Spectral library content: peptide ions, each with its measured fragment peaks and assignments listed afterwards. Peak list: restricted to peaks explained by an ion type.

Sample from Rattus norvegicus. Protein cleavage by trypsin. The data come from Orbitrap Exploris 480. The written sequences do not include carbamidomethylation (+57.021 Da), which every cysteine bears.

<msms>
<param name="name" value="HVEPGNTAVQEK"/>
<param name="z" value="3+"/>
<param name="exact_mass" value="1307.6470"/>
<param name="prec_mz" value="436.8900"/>
<x>147.1128 209.1396 237.1345 258.1445 269.1235 276.1545 359.1682 366.1770 386.2028 387.1859 404.2125 431.2181 503.2828 520.2512 574.3204 634.2939 675.3664 717.3326</x>
<intensity>999 96 157 84 26 75 62 294 128 109 57 28 201 101 139 47 28 44</intensity>
<annotation>"y1" "a2" "b2" "y2-H2O" "int(PGN)" "y2" "b7-H2O++" "b3" "y3-H2O" "y3-NH3" "y3" "p-NH3+++" "y4" "b5" "y5" "b6" "y6" "b7-H2O"</annotation>
</msms>
Confidence: 99%

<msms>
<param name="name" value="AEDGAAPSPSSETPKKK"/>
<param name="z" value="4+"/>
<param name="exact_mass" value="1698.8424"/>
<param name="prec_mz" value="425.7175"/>
<x>129.1021 147.1128 173.0923 201.0870 275.2085 355.1249 373.1351 452.7590 492.2802 500.3560 515.2098 535.7939 544.7995 817.4758 904.5120 1001.5628</x>
<intensity>999 805 375 198 84 123 71 98 62 176 77 144 64 105 207 606</intensity>
<annotation>"y1-H2O" "y1" "a2" "b2" "y2" "b4-H2O" "b4" "y8++" "y9-H2O++" "y4" "b6" "y10-H2O++" "y10++" "y7" "y8" "y9"</annotation>
</msms>
Confidence: 99%

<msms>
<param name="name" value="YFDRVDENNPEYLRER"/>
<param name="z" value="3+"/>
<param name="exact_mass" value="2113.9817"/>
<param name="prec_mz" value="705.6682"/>
<x>120.0806 136.0756 175.1189 199.1074 227.1027 245.0770 283.1440 304.1616 311.1385 443.2344 556.3209 563.9478 582.2675 602.2899 651.3153 699.6625 699.9937 736.4093 796.3613 925.4020 962.5055 1039.4491 1076.5518 1125.4929 1153.4858 1190.5901 1319.6323 1379.5813 1434.6615 1533.7258 1672.8031 1787.8282 1811.8341 1934.8989</x>
<intensity>246 999 764 88 141 60 331 121 61 58 117 491 96 73 113 76 434 355 397 200 364 303 82 81 423 237 437 88 196 230 95 256 49 124</intensity>
<annotation>"immonium F" "immonium Y" "y1" "int(PE-CO)" "int(PE)" "int(DE)" "a2" "y2" "b2" "y3-NH3" "y4-NH3" "y13+++" "b4" "y14+++" "y10-H2O++" "p-H2O+++" "p-NH3+++" "y5" "b6" "b7" "y7" "b8" "y8" "a9" "b9" "y9" "y10" "b11" "y11" "y12" "y13-NH3" "y14-NH3" "b14" "y15-NH3"</annotation>
</msms>
Confidence: 99%

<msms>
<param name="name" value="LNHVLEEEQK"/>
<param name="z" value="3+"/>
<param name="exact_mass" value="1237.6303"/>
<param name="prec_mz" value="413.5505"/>
<x>129.1022 147.1128 183.1010 257.1608 258.1452 351.1784 365.1932 386.2029 404.2130 436.2664 464.2606 506.2597 533.2561 549.3499 577.3456 662.2978 775.3804 874.4505 1107.5453</x>
<intensity>999 426 52 238 489 229 797 336 104 125 374 105 382 62 122 260 227 149 52</intensity>
<annotation>"y1-H2O" "y1" "b3++" "y2-H2O" "y2-NH3" "int(NHV)" "b3" "y3-H2O" "y3" "a4" "b4" "y8++" "y4" "a5" "b5" "y5" "y6" "y7" "y9-H2O"</annotation>
</msms>
Confidence: 99%

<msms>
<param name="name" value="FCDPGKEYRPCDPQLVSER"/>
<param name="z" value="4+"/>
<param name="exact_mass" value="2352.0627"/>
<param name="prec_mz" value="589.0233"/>
<x>120.0808 133.0431 136.0757 155.0813 175.1189 185.0922 185.1649 186.1235 189.0869 198.1238 213.0870 213.1598 214.1548 217.0819 226.1187 242.1499 265.1176 276.0650 280.1114 283.1765 293.1131 304.1620 308.1066 373.1184 391.1936 412.2186 423.1332 490.2620 603.3461 714.3798 731.3878 760.3693 828.4572 1525.6194 1648.7721 1722.7389 1750.7312 1833.9047 1863.8182 1930.9443 2188.9795</x>
<intensity>999 46 257 43 350 38 70 63 41 35 32 31 31 57 162 39 48 158 55 81 44 46 136 33 563 48 279 720 579 92 107 63 205 474 86 28 158 87 30 133 39</intensity>
<annotation>"immonium F" "immonium C(cam)" "immonium Y" "int(PG)" "y1" "int(DP-CO)" "int(LV-CO)" "int(GK)" "int(SE-CO)" "int(PQ-CO)" "int(DP)" "int(LV)" "int(QL-CO)" "int(SE)" "int(PQ)" "int(QL)" "int(EY-CO)" "int(CD)" "a2" "int(PGK)" "int(EY)" "y2" "b2" "int(CDP)" "y3" "int(PGKE)" "b3" "y4" "y5" "y6-NH3" "int(PGKEYR)" "y12++" "y7" "b12" "y13" "a14" "b14" "y15" "b15" "y16" "y18-NH3"</annotation>
</msms>
Confidence: 99%

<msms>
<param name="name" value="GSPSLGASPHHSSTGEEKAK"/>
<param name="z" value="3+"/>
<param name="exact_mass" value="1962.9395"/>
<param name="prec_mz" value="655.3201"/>
<x>129.1022 145.0610 147.1128 218.1501 224.1029 240.1340 258.1452 311.1355 346.2452 424.2184 475.2873 537.2672 607.3029 607.6367 697.8347 818.4063 849.4305 936.4640 1073.5210 1210.5831 1289.6295 1307.6229 1522.7236 1617.8029 1722.8405 1819.8943</x>
<intensity>924 97 388 178 157 103 89 116 123 85 90 137 374 490 143 621 76 242 226 146 148 85 999 90 786 183</intensity>
<annotation>"y1-H2O" "b2" "y1" "y2" "b3-H2O" "int(SLG-H2O)" "int(SLG)" "b4-H2O" "y3" "b5-H2O" "y4" "y10++" "y18+++" "y18+++ isotope" "y13++" "y16++" "y8" "y9" "y10" "y11" "y12-H2O" "y12" "y15" "y16-H2O" "y17" "y18"</annotation>
</msms>
Confidence: 99%